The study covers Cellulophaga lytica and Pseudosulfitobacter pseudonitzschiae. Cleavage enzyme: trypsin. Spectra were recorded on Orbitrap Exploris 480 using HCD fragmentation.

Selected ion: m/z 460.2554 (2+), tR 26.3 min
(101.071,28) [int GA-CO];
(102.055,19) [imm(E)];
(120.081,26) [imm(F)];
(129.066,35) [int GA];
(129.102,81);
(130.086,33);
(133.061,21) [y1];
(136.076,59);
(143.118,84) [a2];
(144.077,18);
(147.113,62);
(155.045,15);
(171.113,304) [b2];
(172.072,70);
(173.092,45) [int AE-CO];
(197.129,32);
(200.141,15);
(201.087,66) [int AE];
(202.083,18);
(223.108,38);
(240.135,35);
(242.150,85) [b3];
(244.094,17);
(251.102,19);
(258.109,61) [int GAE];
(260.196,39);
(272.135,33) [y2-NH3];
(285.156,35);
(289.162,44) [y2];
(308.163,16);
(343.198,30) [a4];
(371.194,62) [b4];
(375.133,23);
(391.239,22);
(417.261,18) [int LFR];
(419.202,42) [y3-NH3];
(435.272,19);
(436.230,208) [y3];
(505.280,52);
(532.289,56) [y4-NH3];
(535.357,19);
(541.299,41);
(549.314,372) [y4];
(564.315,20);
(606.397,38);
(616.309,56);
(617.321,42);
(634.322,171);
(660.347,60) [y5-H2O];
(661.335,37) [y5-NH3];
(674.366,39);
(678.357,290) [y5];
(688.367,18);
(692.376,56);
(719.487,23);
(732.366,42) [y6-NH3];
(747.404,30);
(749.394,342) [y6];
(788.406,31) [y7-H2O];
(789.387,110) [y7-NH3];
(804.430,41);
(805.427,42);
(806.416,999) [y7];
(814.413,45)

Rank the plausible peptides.
LGAELFRN
Match probability: 0.99

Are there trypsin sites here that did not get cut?
Count: 1. Location: after R7.